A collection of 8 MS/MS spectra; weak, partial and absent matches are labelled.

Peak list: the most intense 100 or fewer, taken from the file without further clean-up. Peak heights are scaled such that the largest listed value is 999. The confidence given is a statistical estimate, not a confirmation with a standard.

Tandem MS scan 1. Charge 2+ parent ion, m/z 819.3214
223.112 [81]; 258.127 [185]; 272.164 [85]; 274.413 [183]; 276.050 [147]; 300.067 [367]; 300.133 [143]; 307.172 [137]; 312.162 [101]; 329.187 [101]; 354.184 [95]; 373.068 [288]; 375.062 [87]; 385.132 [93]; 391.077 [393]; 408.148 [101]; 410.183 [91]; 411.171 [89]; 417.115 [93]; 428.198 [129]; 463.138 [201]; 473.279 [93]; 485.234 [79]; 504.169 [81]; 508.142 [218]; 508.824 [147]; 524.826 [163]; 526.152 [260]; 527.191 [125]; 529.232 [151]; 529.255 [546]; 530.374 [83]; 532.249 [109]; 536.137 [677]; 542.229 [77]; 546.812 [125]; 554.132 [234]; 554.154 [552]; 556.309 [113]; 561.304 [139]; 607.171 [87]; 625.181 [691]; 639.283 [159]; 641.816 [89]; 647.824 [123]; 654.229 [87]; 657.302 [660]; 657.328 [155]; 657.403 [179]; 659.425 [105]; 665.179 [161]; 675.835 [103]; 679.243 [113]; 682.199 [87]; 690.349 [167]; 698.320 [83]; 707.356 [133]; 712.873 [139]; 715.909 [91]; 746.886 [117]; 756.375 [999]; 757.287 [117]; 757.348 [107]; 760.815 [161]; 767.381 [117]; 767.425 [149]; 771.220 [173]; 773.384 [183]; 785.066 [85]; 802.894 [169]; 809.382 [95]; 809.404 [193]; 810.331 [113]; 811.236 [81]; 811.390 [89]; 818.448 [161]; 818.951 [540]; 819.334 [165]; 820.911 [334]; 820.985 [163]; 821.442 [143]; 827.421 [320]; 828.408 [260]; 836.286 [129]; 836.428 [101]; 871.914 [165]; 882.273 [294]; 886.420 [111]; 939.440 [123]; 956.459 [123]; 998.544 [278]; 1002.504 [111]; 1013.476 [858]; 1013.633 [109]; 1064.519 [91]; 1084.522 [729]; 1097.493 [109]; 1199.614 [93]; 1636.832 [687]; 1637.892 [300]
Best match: C(+39.99)C(+57.02)SYAGEAVQTQSGH
Est. probability: 70%
Competing matches: -
Peak identities: 300.133 (y3), 428.198 (y4), 529.232 (y5), 657.302 (y6), 756.375 (y7), 827.421 (y8), 956.459 (y9), 1013.476 (y10), 1084.522 (y11), 391.077 (b3), 554.132 (b4), 625.181 (b5), 682.199 (b6), 811.236 (b7), 882.273 (b8), 410.183 (y4-H2O), 411.171 (y4-NH3), 639.283 (y6-H2O), 809.382 (y8-H2O), 939.440 (y9-NH3), 373.068 (b3-H2O), 536.137 (b4-H2O), 607.171 (b5-H2O), 276.050 (a2), 526.152 (a4), 810.331 (precursor-H2O++), 329.187 (VQT internal)

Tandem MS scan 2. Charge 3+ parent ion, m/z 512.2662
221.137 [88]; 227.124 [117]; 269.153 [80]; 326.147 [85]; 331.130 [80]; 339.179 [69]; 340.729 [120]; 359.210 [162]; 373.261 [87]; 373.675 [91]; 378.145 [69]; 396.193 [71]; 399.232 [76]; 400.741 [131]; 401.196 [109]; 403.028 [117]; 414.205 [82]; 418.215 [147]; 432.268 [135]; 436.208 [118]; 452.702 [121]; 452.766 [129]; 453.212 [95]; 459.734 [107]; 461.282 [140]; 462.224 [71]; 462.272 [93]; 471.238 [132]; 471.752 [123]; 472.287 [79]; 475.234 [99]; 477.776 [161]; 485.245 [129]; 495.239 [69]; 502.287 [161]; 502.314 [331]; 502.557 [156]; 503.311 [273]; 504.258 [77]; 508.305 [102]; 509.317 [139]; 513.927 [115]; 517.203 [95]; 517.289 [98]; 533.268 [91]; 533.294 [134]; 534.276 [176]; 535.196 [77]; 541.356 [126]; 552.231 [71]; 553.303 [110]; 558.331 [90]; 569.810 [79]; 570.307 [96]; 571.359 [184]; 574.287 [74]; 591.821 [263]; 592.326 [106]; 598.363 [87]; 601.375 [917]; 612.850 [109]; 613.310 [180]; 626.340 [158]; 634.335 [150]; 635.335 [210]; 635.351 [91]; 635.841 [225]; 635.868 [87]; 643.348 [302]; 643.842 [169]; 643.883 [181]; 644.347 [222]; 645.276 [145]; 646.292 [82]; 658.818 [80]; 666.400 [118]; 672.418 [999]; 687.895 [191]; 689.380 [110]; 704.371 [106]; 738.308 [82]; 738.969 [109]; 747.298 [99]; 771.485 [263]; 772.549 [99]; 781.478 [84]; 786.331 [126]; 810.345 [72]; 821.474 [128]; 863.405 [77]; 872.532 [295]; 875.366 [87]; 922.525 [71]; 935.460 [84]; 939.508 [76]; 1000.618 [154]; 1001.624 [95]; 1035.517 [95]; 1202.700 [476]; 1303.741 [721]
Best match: C(+57.02)ATSDKTVAVEVVR
Est. probability: 99%
Competing matches: -
Error: -3.5 ppm; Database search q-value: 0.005; Peptide ends: one end was not made by the enzyme; Order not fixed by the main ion series: D5-K6, V10-E11, V12-R14
Peak identities: 373.261 (y3), 601.375 (y5), 672.418 (y6), 771.485 (y7), 872.532 (y8), 558.331 (y10++), 1202.700 (y11), 1303.741 (y12), 687.895 (y13++), 863.405 (b8), 645.276 (b6-H2O), 399.232 (VAVE internal)

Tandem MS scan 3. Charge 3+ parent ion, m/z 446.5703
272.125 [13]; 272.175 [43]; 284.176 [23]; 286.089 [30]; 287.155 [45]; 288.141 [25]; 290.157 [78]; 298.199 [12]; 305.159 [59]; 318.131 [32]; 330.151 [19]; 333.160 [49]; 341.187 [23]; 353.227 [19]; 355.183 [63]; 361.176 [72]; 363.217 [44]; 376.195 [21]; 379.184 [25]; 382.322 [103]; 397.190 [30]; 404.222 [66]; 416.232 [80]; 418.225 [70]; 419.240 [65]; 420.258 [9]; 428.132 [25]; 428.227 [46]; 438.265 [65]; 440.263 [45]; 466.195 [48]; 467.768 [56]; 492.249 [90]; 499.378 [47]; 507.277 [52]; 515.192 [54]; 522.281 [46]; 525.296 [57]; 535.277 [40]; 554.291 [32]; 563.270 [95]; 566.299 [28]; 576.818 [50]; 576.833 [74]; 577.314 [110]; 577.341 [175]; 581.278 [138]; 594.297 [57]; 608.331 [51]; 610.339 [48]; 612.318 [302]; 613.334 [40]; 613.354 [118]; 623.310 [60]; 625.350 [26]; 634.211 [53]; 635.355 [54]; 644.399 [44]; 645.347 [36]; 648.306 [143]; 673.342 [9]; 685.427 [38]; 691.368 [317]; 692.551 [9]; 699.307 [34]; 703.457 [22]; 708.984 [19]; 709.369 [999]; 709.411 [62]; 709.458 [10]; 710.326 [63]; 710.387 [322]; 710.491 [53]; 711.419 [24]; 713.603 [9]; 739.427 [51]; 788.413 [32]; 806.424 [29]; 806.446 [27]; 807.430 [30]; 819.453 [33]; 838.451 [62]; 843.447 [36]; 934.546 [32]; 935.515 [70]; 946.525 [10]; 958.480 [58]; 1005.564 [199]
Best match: GGAFAPKPSSGPHK
Est. probability: 99%
Competing matches: -
Error: +0.2 ppm; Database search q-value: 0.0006; Peptide ends: one end was not made by the enzyme; Order not fixed by the main ion series: G1-A3, S9-P12, H13-K14
Peak identities: 284.176 (y2), 612.318 (y6), 709.369 (y7), 355.183 (y7++), 419.240 (y8++), 467.768 (y9++), 1005.564 (y10), 576.818 (y11++), 333.160 (b4), 363.217 (y3-H2O), 507.277 (y5-H2O), 691.368 (y7-H2O), 819.453 (y8-H2O), 290.157 (AFA internal)

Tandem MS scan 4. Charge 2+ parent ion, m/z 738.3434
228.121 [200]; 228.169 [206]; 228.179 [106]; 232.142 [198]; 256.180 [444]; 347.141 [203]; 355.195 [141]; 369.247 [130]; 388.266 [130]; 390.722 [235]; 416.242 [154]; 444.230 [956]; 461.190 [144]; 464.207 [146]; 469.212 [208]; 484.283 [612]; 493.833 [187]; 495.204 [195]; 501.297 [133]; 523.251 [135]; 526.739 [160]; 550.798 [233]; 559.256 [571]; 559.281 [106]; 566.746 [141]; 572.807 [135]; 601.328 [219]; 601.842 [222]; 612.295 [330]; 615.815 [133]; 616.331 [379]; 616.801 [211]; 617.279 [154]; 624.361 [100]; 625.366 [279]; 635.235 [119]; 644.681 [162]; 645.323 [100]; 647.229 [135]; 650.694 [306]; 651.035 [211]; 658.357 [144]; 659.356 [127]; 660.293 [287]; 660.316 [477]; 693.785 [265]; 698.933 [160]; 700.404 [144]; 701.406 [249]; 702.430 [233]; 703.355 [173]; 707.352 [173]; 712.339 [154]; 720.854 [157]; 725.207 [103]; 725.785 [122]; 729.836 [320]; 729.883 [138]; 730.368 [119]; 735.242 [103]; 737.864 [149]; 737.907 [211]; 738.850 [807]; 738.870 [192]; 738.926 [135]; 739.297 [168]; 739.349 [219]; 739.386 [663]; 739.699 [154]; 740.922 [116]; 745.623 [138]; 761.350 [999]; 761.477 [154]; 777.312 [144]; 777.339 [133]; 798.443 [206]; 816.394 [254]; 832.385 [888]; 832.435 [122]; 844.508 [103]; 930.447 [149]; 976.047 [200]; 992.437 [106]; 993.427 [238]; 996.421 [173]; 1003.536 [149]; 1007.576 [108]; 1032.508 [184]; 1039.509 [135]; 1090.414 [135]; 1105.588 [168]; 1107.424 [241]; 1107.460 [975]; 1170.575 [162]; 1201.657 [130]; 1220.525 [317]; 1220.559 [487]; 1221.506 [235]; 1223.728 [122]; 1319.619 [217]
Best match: (+57.02)-VVIDC(+57.02)ATTDPDGR
Est. probability: 75%
Competing matches: -
Peak identities: 232.142 (y2), 444.230 (y4), 559.256 (y5), 660.293 (y6), 761.350 (y7), 832.385 (y8), 1107.424 (y10), 1220.525 (y11), 1319.619 (y12), 369.247 (b3), 484.283 (b4), 816.394 (b7), 1090.414 (y10-NH3), 228.169 (a2), 729.836 (precursor-NH3++)

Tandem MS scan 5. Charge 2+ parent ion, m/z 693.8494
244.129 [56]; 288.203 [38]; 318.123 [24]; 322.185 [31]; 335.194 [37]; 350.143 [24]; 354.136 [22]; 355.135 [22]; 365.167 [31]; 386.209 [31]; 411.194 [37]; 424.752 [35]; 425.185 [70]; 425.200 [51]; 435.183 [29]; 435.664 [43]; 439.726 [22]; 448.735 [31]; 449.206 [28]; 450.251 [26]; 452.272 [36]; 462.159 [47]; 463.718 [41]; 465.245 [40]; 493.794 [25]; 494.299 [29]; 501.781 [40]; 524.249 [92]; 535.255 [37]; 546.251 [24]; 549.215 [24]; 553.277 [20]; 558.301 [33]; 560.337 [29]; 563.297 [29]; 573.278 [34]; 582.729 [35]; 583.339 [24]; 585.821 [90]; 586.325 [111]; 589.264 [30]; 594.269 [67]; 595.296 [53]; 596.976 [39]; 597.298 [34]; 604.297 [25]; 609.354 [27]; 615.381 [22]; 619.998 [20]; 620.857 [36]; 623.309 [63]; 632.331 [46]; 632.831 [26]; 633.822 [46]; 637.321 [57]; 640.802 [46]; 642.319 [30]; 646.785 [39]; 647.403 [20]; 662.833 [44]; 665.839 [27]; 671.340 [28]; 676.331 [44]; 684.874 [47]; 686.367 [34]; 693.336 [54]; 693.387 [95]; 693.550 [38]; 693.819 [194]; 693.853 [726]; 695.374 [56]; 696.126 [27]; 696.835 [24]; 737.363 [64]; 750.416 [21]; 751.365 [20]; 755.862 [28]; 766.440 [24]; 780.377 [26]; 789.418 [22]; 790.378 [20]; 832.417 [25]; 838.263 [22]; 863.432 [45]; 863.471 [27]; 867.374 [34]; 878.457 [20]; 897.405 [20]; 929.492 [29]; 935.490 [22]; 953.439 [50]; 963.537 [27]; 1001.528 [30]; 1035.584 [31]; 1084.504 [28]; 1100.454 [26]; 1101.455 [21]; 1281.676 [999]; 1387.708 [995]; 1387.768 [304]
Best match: SEHAVIGGDSVSTK
Est. probability: 25%
Competing matches: -
Peak identities: 335.194 (y3), 863.432 (y9), 354.136 (b3), 425.185 (b4), 524.249 (b5), 637.321 (b6), 751.365 (b8), 953.439 (b10), 676.331 (b7-H2O)

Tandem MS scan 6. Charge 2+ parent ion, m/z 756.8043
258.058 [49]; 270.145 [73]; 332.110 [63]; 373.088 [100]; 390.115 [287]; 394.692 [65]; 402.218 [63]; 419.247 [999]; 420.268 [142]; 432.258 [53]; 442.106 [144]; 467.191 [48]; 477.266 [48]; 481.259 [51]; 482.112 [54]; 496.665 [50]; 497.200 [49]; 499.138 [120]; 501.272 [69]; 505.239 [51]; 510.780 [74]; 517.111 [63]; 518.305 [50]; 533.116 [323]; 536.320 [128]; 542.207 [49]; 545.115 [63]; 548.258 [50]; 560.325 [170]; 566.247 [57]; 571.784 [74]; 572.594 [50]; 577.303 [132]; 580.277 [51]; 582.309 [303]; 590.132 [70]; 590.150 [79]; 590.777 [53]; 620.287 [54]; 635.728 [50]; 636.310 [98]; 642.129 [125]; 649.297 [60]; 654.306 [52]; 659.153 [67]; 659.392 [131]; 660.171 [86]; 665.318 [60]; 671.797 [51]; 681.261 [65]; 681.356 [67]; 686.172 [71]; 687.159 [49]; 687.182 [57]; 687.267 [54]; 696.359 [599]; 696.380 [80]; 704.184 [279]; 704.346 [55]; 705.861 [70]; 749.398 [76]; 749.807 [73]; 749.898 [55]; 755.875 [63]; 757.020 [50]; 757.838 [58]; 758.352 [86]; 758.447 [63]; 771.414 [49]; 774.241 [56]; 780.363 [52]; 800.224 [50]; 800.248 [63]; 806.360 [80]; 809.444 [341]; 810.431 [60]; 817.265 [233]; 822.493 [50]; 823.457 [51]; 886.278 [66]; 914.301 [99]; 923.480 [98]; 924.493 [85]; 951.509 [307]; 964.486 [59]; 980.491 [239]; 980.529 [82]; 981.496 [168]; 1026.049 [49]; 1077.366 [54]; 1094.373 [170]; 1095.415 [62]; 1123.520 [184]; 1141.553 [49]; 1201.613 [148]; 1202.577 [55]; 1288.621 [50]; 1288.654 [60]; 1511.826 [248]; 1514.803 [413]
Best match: C(+57.02)DN(-17.03)C(+57.02)GNINYPFR
Est. probability: 65%
Competing matches: C(+57.02)DNC(+57.02)GN(-17.03)INYPFR (5%)
Peak identities (top candidate): 419.247 (y3), 582.309 (y4), 696.359 (y5), 809.444 (y6), 923.480 (y7), 980.491 (y8), 373.088 (b3), 533.116 (b4), 590.132 (b5), 704.184 (b6), 817.265 (b7), 1094.373 (b9), 402.218 (y3-NH3), 1123.520 (y9-NH3), 258.058 (b2-H2O), 686.172 (b6-H2O), 687.159 (b6-NH3), 800.224 (b7-NH3), 914.301 (b8-NH3), 1077.366 (b9-NH3), 981.496 (y8 13C)

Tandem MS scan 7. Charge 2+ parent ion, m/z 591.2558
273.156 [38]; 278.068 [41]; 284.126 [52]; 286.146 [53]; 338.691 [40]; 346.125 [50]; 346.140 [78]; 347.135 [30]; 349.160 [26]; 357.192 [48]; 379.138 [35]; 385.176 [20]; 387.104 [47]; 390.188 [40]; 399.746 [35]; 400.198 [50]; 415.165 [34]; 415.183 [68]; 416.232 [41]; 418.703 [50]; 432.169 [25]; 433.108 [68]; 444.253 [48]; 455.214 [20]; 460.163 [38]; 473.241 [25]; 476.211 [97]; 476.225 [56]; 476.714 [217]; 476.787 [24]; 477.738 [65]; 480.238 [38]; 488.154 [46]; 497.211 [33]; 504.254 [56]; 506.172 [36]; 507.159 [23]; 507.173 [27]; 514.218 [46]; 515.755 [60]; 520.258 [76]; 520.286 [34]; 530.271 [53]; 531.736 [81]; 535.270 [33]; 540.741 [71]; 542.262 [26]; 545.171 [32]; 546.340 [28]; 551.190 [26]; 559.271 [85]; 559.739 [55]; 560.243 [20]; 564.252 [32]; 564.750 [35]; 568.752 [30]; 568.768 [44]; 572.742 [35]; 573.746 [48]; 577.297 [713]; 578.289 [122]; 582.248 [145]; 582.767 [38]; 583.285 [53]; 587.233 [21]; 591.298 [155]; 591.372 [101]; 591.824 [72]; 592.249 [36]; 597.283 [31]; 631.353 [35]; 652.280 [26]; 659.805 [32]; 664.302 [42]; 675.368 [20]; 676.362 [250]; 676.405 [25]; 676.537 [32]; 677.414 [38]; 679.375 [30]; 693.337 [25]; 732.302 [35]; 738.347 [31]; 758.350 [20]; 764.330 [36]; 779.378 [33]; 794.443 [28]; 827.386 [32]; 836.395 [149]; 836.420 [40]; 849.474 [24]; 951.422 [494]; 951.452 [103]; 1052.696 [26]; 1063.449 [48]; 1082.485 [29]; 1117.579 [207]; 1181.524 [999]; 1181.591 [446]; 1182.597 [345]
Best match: TEDC(+57.02)VGC(+57.02)K(+57.02)R
Est. probability: 70%
Competing matches: -
Peak identities: 520.258 (y3), 577.297 (y4), 676.362 (y5), 338.691 (y5++), 836.395 (y6), 418.703 (y6++), 951.422 (y7), 476.211 (y7++), 540.741 (y8++), 346.125 (b3), 1063.449 (y8-NH3), 531.736 (y8-H2O++), 488.154 (b4-H2O), 582.248 (precursor-H2O++)

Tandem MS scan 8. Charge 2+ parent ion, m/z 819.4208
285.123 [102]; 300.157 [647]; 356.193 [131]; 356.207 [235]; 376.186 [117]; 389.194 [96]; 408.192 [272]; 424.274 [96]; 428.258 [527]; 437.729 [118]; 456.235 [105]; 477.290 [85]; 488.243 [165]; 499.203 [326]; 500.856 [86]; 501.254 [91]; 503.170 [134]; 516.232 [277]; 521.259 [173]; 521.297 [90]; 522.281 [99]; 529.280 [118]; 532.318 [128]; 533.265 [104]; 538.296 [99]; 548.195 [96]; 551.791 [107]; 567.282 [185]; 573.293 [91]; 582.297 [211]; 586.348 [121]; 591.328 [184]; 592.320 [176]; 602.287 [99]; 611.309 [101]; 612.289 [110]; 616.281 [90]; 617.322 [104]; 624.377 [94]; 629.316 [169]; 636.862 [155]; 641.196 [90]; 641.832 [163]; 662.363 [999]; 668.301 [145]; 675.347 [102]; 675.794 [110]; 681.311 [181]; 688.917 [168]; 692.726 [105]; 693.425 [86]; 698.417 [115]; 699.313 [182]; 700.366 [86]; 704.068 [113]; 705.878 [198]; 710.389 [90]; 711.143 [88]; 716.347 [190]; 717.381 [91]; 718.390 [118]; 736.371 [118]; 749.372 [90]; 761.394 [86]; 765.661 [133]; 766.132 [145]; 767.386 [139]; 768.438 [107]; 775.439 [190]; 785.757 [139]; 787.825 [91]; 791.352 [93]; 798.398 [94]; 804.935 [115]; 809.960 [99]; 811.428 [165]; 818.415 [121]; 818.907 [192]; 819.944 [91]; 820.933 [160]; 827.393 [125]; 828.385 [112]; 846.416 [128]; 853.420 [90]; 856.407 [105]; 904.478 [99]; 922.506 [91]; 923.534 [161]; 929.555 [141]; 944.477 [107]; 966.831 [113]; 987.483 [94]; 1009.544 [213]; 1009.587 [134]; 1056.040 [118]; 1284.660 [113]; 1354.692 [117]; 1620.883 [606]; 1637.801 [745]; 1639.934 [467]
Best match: QVQC(+57.02)ISFIAYKPPS
Est. probability: 99%
Competing matches: -
Error: -0.8 ppm; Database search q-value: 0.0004; Peptide ends: one end was not made by the enzyme; Order not fixed by the main ion series: Q1-V2, P13-S14
Peak identities: 300.157 (y3), 428.258 (y4), 591.328 (y5), 662.363 (y6), 775.439 (y7), 922.506 (y8), 1009.544 (y9), 641.832 (y11++), 705.878 (y12++), 356.193 (b3), 516.232 (b4), 629.316 (b5), 716.347 (b6), 718.390 (b12++), 573.293 (y5-H2O), 904.478 (y8-H2O), 499.203 (b4-NH3), 611.309 (b5-H2O), 612.289 (b5-NH3), 699.313 (b6-NH3), 501.254 (VQC(+57.02)I internal)

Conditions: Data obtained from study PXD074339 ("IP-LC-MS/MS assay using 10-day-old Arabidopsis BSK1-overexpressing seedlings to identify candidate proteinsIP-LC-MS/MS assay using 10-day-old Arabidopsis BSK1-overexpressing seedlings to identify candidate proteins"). Source organism: Arabidopsis thaliana. Conditions of this sample: material: seedlings; time: 10 days; extract: anti-GFP immunoprecipitation. Protein digestion was performed with trypsin. These are CID spectra acquired on timsTOF Pro.